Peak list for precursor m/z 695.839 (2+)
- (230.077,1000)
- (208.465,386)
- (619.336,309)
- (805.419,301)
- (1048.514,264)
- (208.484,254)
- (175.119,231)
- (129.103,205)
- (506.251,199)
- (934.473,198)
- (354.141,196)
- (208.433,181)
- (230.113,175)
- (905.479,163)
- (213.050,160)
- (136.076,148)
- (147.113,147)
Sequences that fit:
1) DNLNESVITEEK	near certain
Modified residues: none | Monoisotopic mass: 1389.6624 Da | Explained intensity: 62% | Protein's organism: Homo sapiens | Precursor neutral mass: 1389.663 Da | Residues the ladder does not order: D1-N2, S6-V7, T9-E11
Annotation: 147.113 (y1), 506.251 (y4), 619.336 (y5), 805.419 (y7), 934.473 (y8), 1048.514 (y9), 230.077 (b2), 129.103 (y1-H2O), 213.050 (b2-NH3)

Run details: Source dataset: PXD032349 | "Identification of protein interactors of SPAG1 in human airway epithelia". Source organism: Homo sapiens. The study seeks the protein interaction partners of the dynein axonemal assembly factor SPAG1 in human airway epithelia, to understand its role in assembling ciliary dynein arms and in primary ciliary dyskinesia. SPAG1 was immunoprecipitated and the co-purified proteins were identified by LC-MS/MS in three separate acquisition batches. Cleavage enzyme: trypsin. Instrument: Q Exactive HF; fragmentation: HCD.